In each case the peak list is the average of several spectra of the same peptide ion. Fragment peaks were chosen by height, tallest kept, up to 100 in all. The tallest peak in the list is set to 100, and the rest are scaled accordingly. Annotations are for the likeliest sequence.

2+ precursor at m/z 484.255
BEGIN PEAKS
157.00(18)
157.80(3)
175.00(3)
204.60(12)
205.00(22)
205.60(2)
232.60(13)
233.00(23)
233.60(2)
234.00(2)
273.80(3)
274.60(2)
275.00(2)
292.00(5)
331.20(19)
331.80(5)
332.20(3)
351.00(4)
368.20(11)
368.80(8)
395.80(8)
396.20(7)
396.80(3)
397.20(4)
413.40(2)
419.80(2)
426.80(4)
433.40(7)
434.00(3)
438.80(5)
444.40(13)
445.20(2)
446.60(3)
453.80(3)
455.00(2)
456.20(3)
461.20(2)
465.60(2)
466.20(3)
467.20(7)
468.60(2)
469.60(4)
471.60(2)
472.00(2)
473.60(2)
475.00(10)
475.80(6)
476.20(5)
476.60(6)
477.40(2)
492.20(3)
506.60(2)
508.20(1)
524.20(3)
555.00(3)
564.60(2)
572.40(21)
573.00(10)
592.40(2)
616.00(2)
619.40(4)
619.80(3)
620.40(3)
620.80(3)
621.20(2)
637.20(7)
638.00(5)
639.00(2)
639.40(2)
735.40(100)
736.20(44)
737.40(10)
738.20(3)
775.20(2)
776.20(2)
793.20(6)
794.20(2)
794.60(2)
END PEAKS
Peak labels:
m/z 175.00: y1
m/z 331.20: y3
m/z 444.40: y4
m/z 572.40: y5
m/z 735.40: y6
m/z 233.00: b2
m/z 396.20: b3
m/z 524.20: b4
m/z 637.20: b5
m/z 793.20: b7
m/z 157.00: y1-H2O
m/z 205.00: a2
m/z 368.20: a3 or y6²⁺
m/z 475.00: parent-H2O²⁺
m/z 445.20: y4 M+1
m/z 794.20: b7 M+1
First choice: TMYQLGVR [firm, 99%]
Molecular formula: C42H70N12O12S
Explained intensity: 50%
Bonds covered: 5 of 7

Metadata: The origin of the sample is Danio rerio. The method of fragmentation was CID. MS2 resolution: low (0.5 m/z tolerance).